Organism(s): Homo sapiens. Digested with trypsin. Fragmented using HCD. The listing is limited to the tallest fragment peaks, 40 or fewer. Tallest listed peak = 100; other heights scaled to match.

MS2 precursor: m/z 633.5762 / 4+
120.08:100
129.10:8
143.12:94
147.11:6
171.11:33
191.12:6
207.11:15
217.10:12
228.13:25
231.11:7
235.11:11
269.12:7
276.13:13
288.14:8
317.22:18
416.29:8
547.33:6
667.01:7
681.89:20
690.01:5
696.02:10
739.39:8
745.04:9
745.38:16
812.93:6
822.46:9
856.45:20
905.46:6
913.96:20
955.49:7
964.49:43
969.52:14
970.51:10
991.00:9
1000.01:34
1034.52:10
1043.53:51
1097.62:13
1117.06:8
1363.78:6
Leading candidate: AVGAFSATDSFDHKKFFQMVGLK, almost certain, 99%
Modified residues: none
Formula: C117H175N29O32S
Calculated monoisotopic mass: 2530.2679 Da
Error: +3.1 ppm
Matched intensity: 93%
Backbone bonds with an ion: 17 of 22
Source protein: Parvalbumin alpha (PVALB, P20472)
Residues: 15-37
Species: Homo sapiens
Precursor neutral mass: 2530.276 Da
Fragment annotation:
120.08:100 imm(F)
129.10:8 y1-H2O
143.12:94 a2
147.11:6 y1
171.11:33 b2
191.12:6 none
207.11:15 int FS-CO
217.10:12 int FS-H2O
228.13:25 b3
231.11:7 none
235.11:11 int FS
269.12:7 none
276.13:13 int FQ
288.14:8 int MVG
317.22:18 y3
416.29:8 y4
547.33:6 y5
667.01:7 y17+++
681.89:20 y11++
690.01:5 none
696.02:10 y18+++
739.39:8 none
745.04:9 y19+++
745.38:16 y19+++ iso1
812.93:6 y13++
822.46:9 y7
856.45:20 y14++
905.46:6 y15-NH3++
913.96:20 y15++
955.49:7 y16-H2O++
964.49:43 y16++
969.52:14 y8
970.51:10 none
991.00:9 y17-H2O++
1000.01:34 y17++
1034.52:10 y18-H2O++
1043.53:51 y18++
1097.62:13 y9
1117.06:8 y19++
1363.78:6 none